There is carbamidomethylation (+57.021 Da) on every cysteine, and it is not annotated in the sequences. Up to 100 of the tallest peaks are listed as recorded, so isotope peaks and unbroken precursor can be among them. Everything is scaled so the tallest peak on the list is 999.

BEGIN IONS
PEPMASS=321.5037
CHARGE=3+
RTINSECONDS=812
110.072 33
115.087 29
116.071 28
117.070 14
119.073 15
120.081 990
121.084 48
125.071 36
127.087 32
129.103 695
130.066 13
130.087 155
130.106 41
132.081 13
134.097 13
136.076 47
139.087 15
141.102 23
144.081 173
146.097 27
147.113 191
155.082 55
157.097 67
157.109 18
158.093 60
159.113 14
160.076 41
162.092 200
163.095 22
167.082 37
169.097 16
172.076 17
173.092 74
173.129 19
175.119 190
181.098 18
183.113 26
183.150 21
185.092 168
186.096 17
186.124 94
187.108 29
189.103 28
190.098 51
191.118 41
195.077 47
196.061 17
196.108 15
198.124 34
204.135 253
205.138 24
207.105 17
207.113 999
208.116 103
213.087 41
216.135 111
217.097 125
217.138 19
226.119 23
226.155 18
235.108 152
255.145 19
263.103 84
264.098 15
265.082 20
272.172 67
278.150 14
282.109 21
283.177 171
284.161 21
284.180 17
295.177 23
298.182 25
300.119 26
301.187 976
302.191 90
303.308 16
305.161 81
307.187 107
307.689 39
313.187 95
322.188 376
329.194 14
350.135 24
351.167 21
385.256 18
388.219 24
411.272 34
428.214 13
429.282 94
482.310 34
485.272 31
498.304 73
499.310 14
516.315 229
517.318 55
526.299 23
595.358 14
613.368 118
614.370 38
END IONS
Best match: SFDPSKPGK
Reliability: confident, 99%
PTMs: none; Molecular formula: C43H67N11O14; Monoisotopic mass: 961.4869 Da; Backbone bonds with an ion: 7 of 8; Protein: Serum paraoxonase/arylesterase 1 (Pon1, P52430); Protein's organism: Mus musculus; Residues the ladder does not order: S1-F2
Interpreted peaks: a2 (207.113) | imm F (120.081) | y3 (301.187) | y1-H2O (129.103) | y2 (204.135) | y5 (516.315) | y1 (147.113) | y3-H2O (283.177) | internal PS (185.092) | y1-NH3 (130.087) | b2 (235.108) | b2-H2O (217.097) | y6 (613.368) | internal SK (216.135) | y6++ (307.187) | a2 isotope (208.116) | internal PSK (313.187) | y2-H2O (186.124) | y4 (429.282) | y3 isotope (302.191) | internal FD (263.103) | y5-H2O (498.304) | internal PS-CO (157.097) | y5 isotope (517.318) | internal PG (155.082) | imm F isotope (121.084) | internal DP (213.087) | y1-H2O isotope (130.106) | y6++ isotope (307.689) | y6 isotope (614.370) | internal PS-H2O (167.082) | internal SK-H2O (198.124) | y4-H2O (411.272) | internal PG-CO (127.087) | y2-NH3 (187.108) | internal DPS (300.119) | y6-H2O++ (298.182) | y2 isotope (205.138) | b3 (350.135) | internal PSK-H2O (295.177) | y3-NH3 (284.161) | internal DPS-H2O (282.109) | internal SK isotope (217.138) | internal KP (226.155) | y3-H2O isotope (284.180) | internal PS isotope (186.096) | y6-H2O (595.358) | y5-H2O isotope (499.310) | internal DPSK (428.214)

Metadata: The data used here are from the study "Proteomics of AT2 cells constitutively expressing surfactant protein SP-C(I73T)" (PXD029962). Sample from Mus musculus. Sample conditions: strain: C57BL/6J; material: isolated lung alveolar type 2 cells; genotype: wild type (WT/CreERT). The proteins were cleaved with trypsin. The fragmentation method was HCD, and the measurements were made on Q Exactive HF.